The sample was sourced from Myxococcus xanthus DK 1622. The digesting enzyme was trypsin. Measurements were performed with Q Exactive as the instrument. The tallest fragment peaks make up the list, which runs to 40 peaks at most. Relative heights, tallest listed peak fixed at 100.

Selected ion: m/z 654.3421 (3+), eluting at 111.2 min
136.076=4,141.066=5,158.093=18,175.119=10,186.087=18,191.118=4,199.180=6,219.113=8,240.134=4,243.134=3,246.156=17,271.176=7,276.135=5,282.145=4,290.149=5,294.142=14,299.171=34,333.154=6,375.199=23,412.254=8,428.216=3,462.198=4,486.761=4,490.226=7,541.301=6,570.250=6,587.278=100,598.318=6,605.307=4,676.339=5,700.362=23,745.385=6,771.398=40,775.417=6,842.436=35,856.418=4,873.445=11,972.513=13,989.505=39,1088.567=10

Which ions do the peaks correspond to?
175.119: y1
246.156: y2
375.199: y3
490.226: y4
587.278: y5
294.142: y5^2
700.362: y6
771.398: y7
842.436: y8
989.505: y9
1088.567: y10
186.087: b2
299.171: b3
412.254: b4
541.301: b5
598.318: b6
745.385: b7
873.445: b8
972.513: b9
570.250: y5-17
282.145: b3-17
856.418: b8-17
158.093: a2
271.176: a3
191.118: int(FA-28)
219.113: int(FA)
243.134: int(LE)
276.135: int(FQ)
290.149: int(FAA)
333.154: int(GFQ)
462.198: int(EGFQ)

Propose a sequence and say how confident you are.
NALLEGFQVFAALPDEAR - confident

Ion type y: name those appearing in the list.
y1, y2, y3, y4, y5, y6, y7, y8, y9 and y10.

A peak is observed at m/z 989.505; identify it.
For m/z 989.505, the assignment is y9: the last 9 residues (FAALPDEAR), charge 1+.